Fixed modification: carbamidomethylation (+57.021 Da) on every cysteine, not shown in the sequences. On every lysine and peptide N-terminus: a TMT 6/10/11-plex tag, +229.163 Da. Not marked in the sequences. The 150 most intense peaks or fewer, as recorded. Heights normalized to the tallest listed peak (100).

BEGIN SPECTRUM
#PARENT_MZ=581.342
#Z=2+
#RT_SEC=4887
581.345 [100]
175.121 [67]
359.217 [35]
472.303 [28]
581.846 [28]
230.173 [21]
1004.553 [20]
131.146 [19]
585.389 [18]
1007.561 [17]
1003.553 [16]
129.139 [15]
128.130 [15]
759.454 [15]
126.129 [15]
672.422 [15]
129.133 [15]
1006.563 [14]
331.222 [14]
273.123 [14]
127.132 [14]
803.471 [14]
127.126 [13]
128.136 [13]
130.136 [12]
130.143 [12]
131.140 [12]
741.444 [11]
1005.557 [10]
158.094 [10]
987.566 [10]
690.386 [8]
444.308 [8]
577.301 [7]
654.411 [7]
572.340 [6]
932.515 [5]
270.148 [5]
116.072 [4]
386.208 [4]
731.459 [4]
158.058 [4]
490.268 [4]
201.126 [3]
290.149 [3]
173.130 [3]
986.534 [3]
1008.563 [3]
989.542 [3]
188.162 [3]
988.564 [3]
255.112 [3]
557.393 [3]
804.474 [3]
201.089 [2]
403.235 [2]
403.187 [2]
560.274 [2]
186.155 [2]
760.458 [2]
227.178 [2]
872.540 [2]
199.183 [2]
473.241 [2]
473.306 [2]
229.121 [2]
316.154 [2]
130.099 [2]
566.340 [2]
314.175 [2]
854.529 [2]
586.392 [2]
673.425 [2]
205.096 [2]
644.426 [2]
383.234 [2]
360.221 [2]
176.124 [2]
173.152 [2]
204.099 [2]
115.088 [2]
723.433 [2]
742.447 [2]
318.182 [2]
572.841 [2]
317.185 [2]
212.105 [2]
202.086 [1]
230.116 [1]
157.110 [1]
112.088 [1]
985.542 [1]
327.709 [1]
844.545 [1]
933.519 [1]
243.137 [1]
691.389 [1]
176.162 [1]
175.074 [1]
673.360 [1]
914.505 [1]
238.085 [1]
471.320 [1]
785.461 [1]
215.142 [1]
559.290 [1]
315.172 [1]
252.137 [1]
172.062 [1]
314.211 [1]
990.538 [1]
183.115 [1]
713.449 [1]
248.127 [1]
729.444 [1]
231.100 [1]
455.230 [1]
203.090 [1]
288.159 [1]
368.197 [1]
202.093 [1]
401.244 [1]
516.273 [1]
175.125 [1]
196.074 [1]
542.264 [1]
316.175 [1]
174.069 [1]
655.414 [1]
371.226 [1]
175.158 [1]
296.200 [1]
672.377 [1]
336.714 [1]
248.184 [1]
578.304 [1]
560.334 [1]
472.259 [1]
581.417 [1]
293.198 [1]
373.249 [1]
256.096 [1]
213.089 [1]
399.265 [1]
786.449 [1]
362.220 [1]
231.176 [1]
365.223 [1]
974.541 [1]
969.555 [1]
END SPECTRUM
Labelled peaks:
- y1 +R, 175.121
- y2 +D, 290.149
- y3 +L, 403.235
- y4 +S, 490.268
- y5 +S, 577.301
- y6 +L, 690.386
- y7 +I, 803.471
- b1 +E, 359.217
- b2 +I, 472.303
- b3 +L, 585.389
- b4 +S, 672.422
- b5 +S, 759.454
- b6 +L, 872.540
- b7 +D, 987.566
- y1-18, 157.110
- y1-17, 158.094
- y2-17, 273.123
- y3-17, 386.208
- y4-18, 472.259
- y4-17, 473.241
- y5-18, 559.290
- y5-17, 560.274
- y6-18, 672.377
- y6-17, 673.360
- y7-18, 785.461
- y7-17, 786.449
- b4-18, 654.411
- b5-18, 741.444
- b6-18, 854.529
- b7-18, 969.555
- a1, 331.222
- a2, 444.308
- a3, 557.393
- a4, 644.426
- a5, 731.459
- a6, 844.545
- parent-18(2+), 572.340
- parent(2+), 581.345
- LS-28 internal, 173.130
- SS internal, 175.074
- LS-18 internal, 183.115
- IL-28 internal, 199.183
- LS internal, 201.126
- IL internal, 227.178
- LD internal, 229.121
- LSS-18 internal, 270.148
- LSS internal, 288.159
- ILS-18 internal, 296.200
- ILS internal, 314.211
- SLD internal, 316.154
- ILSS internal, 401.244
- SSLD internal, 403.187
- immonium R-17, 112.088
- intact tag, 230.173
- reporter ion, 126.129
- reporter ion, 127.126
- reporter ion, 127.132
- reporter ion, 128.130
- reporter ion, 128.136
- reporter ion, 129.133
- reporter ion, 129.139
- reporter ion, 130.136
- reporter ion, 130.143
- reporter ion, 131.140
- reporter ion, 131.146
- y1 iso1, 176.124
- intact tag iso1, 231.176
- b1 iso1, 360.221
- b2 iso1, 473.306
- parent-18(2+) iso1, 572.841
- y5 iso1, 578.304
- parent(2+) iso1, 581.846
- b3 iso1, 586.392
- b4-18 iso1, 655.414
- b4 iso1, 673.425
- y6 iso1, 691.389
- b5-18 iso1, 742.447
- b5 iso1, 760.458
- y7 iso1, 804.474
- b7 iso1, 988.564
First choice: EILSSLDR - almost certain
PTMs: only the fixed ones
Molecular formula: C47[13C]4H89N12[15N]O17
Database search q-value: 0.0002
Protein: Small ribosomal subunit protein uS4 (rpsD, B8G1Z3)
Neutral mass: 1160.669 Da
Order not shown by the fragments: none

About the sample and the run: organism=Desulfitobacterium hafniense DCB-2. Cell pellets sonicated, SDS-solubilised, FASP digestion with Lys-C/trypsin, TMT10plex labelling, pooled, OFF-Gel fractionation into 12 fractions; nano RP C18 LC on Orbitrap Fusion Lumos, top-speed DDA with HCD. The proteins were cleaved with trypsin. Fragmentation by HCD; spectra measured on Orbitrap Fusion Lumos.